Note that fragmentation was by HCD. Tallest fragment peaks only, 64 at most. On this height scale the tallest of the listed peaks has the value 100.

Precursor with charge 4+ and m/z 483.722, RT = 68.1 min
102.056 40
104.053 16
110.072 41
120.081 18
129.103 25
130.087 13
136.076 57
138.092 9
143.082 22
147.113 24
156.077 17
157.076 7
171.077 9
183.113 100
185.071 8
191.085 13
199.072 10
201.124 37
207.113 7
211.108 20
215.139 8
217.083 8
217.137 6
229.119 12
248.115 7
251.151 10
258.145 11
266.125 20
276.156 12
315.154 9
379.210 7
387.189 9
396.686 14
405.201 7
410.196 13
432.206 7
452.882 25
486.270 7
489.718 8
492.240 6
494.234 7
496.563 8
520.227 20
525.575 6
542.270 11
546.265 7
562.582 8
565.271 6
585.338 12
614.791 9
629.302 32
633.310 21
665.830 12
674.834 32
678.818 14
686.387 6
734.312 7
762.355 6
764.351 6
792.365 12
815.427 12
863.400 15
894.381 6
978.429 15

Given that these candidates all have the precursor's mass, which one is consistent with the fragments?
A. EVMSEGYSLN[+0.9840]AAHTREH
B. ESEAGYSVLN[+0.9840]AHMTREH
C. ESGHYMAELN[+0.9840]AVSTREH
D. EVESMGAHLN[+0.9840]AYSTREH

(D)
A count of matched b and y ions gives 5 for A, 3 for B, 5 for C and 18 for D.

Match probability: 99%
Fragment annotation:
136.076  imm Y
110.072  imm H
102.056  a1
201.124  a2
629.302  y5
452.882  y12³⁺
266.125  internal GAH
211.108  b2-H2O
156.077  y1
104.053  imm M
978.429  y8
863.400  y7
396.686  y6²⁺
678.818  y12²⁺
410.196  y10³⁺
792.365  y6
229.119  b2
542.270  y4
199.072  internal ES-H2O
251.151  internal HL
614.791  y10²⁺
315.154  y5²⁺
217.083  internal ES
489.718  y8²⁺
496.563  y13³⁺
546.265  y9²⁺
432.206  y7²⁺
379.210  internal GAHL
525.575  y14³⁺
Probably co-isolated: VSRLETELDEEK, charge 3, m/z 483.25; its peaks: y1 147.113, y2 276.156, y3 405.201, y4 520.227, b5 585.338, y5 633.310, b6 686.387, y6 762.355, b7 815.427